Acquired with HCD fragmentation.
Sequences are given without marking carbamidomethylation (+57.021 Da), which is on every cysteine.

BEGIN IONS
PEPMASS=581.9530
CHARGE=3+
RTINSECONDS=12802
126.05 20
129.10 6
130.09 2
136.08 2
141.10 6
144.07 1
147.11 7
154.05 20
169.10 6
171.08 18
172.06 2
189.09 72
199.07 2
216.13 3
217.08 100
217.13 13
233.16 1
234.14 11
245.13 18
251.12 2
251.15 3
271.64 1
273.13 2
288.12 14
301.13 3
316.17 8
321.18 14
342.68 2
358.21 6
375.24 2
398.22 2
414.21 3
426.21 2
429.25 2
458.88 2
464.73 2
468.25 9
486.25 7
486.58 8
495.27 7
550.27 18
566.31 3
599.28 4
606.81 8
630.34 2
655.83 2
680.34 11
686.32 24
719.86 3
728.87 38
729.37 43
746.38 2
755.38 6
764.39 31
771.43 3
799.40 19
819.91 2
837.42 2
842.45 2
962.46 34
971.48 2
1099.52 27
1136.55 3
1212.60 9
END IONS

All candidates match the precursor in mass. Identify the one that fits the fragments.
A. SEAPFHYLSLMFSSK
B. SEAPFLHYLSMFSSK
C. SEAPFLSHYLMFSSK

SEAPFLHYLSMFSSK (B). The b and y ions that match come to 13 for A, 17 for B and 14 for C.

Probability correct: 99%
Ion assignments: y1 at 147.11, y2 at 234.14, y3 at 321.18, y4 at 468.25, y5 at 599.28, y6 at 686.32, y7 at 799.40, y8 at 962.46, y9 at 1099.52, y9^2 at 550.27, y10 at 1212.60, y10^2 at 606.81, y11^2 at 680.34, y12^2 at 728.87, y12^3 at 486.25, y13^2 at 764.39, b2 at 217.08, b3 at 288.12, y1-H2O at 129.10, y1-NH3 at 130.09, y2-H2O at 216.13, y12-H2O^2 at 719.86, y13-H2O^2 at 755.38, y14-H2O^2 at 819.91, b2-H2O at 199.07, a2 at 189.09, internal-AP-CO at 141.10, internal-AP at 169.10, internal-PF-CO at 217.13, internal-PF at 245.13, internal-LH at 251.15, internal-HY-CO at 273.13, internal-HY at 301.13, internal-APF at 316.17, internal-PFL at 358.21, internal-FLH at 398.22, internal-LHY at 414.21, internal-APFL at 429.25, internal-PFLH at 495.27, immonium Y at 136.08, y12^3 iso1 at 486.58, y12^2 iso1 at 729.37